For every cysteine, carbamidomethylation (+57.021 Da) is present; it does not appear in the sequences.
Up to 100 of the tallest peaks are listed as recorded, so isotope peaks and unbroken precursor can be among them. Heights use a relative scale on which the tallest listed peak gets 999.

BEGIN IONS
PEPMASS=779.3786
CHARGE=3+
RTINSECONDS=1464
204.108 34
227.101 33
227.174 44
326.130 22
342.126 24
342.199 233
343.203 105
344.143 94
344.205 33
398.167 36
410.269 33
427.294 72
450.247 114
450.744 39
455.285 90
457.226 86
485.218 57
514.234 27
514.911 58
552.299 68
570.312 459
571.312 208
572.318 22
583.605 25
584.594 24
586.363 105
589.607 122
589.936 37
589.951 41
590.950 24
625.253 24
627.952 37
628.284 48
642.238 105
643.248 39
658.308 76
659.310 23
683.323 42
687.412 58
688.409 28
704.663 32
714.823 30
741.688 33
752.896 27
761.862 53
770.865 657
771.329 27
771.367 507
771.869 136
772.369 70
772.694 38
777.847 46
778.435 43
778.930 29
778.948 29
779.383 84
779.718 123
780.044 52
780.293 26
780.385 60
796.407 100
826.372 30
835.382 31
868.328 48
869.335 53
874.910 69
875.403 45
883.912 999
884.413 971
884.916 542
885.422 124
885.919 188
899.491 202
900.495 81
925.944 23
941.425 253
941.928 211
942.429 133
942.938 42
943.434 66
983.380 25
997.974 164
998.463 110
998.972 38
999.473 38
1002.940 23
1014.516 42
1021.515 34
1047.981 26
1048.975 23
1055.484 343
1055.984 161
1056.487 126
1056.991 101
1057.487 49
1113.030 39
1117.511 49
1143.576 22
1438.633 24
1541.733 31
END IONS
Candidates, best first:
1. LLDLDPEPQGDEDPDTPKSVR (confidence 0.99)
Mods: none | Molecular formula: C99H158N26O39 | Calculated monoisotopic mass: 2335.1179 Da | Mass error: -1.7 ppm | Backbone bonds with an ion: 12 of 20 | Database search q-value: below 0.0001 | Precursor neutral mass: 2335.114 Da | Residues whose order the peaks leave open: P8-Q9, G10-D11, P14-D15, P17-R21
Assignments: int(PE) = 227.101, b2 = 227.174, int(DPE) = 342.126, b3 = 342.199, b3 isotope = 343.203, int(DLD) = 344.143, b3 2nd isotope = 344.205, int(PQGD) = 398.167, y8++ = 450.247, y8++ isotope = 450.744, b4 = 455.285, int(LDLD) = 457.226, b5-H2O = 552.299, b5 = 570.312, b5 isotope = 571.312, b5 2nd isotope = 572.318, y5 = 586.363, int(PQGDED) = 642.238, y12++ = 658.308, y6 = 687.412, y14-H2O++ = 761.862, y14++ = 770.865, y14++ isotope = 771.367, y14++ 2nd isotope = 771.869, y14++ 3rd isotope = 772.369, b7 = 796.407, y15-H2O++ = 826.372, y15++ = 835.382, y16-H2O++ = 874.910, y16++ = 883.912, y16++ isotope = 884.413, y16++ 2nd isotope = 884.916, y16++ 3rd isotope = 885.422, y8 = 899.491, y8 isotope = 900.495, y17++ = 941.425, y17++ isotope = 941.928, y17++ 2nd isotope = 942.429, y17++ 3rd isotope = 942.938, y18++ = 997.974, y9 = 1014.516, b9 = 1021.515, y19++ = 1055.484, y19++ isotope = 1055.984, y19++ 2nd isotope = 1056.487, y19++ 3rd isotope = 1056.991, y10 = 1143.576

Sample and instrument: The specimen is from Mus musculus. Sample details: material: spleen macrophages; health: beta-thalassemia; genotype: Hbbth3/+ (heterozygous beta1/beta2 globin deletion). For digestion, trypsin was used. Run on timsTOF Pro 2.